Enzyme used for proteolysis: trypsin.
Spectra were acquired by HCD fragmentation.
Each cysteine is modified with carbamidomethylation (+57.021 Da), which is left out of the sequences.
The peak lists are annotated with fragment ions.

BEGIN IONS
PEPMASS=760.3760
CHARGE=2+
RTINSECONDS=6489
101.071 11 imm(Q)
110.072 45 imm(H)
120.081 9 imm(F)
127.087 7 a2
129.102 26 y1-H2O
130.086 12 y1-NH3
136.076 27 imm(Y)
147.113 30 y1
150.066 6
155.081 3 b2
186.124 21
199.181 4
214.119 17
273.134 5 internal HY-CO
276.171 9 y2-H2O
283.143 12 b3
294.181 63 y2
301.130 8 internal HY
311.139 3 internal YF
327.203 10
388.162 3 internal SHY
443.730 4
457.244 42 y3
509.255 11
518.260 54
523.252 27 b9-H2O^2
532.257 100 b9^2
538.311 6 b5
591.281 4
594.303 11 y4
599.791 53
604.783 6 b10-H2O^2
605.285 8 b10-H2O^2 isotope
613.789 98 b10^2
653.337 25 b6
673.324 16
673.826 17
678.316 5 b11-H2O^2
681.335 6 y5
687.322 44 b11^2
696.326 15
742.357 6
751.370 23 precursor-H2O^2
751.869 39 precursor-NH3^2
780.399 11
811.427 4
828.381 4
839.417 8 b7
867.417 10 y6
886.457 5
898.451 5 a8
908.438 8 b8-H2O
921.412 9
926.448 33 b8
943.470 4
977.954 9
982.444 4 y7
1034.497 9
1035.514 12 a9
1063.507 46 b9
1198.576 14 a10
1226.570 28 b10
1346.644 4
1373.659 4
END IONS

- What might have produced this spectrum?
  GPQVRDWSHYFK [very high, 99%]

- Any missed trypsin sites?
  The enzyme failed to cut after R5, giving a count of 1.